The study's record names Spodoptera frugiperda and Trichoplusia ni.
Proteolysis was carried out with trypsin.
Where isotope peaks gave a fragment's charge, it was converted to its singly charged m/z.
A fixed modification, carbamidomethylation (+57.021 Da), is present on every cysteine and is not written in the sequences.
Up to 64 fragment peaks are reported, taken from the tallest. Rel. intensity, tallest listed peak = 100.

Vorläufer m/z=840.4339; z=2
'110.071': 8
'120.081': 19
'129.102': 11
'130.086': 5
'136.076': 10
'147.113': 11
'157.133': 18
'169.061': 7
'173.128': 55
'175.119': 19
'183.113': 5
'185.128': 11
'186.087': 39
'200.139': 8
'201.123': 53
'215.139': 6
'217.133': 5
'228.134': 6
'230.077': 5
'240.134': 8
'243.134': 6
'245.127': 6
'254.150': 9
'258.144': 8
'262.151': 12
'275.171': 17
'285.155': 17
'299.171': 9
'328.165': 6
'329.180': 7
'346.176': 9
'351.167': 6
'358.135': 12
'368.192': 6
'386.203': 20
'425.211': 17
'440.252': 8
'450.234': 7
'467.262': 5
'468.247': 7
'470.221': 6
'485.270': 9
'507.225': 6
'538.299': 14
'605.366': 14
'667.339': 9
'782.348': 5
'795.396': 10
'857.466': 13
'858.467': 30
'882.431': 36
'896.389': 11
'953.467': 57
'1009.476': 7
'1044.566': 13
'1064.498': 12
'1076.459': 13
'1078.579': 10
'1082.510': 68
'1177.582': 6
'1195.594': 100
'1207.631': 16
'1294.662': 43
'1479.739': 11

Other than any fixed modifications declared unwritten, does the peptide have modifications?
No modification to report.

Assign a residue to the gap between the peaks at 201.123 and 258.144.
Between the peaks lies a gap of 57.021, matching glycine (G), for which the residue mass is 57.021.

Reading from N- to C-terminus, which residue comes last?
Arginine, R.

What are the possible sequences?
1. SLGQVLEASQELYSR, 0.99

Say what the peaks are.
{"y1 +R": 175.119, "y2 +S": 262.151, "y3 +Y": 425.211, "y4 +L": 538.299, "y5 +E": 667.339, "y6 +Q": 795.396, "y7 +S": 882.431, "y8 +A": 953.467, "y9 +E": 1082.510, "y10 +L": 1195.594, "y11 +V": 1294.662, "y13 +GQ": 1479.739, "b2 +SL": 201.123, "b3 +G": 258.144, "b4 +Q": 386.203, "b5 +V": 485.270, "y2-NH3": 245.127, "y9-H2O": 1064.498, "y10-H2O": 1177.582, "b2-H2O": 183.113, "b3-H2O": 240.134, "b4-H2O": 368.192, "b5-H2O": 467.262, "b5-NH3": 468.247, "a2": 173.128, "int. GQ": 186.087, "int. QV-CO": 200.139, "int. LE-CO": 215.139, "int. QV": 228.134, "int. LE": 243.134, "int. GQV": 285.155, "int. LGQ": 299.171, "imm. Y": 136.076}

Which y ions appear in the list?
y1, y2, y3, y4, y5, y6, y7, y8, y9, y10, y11 and y13.

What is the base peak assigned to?
The signal at m/z 1195.594 is annotated y10: the last 10 residues (LEASQELYSR), charge 1+.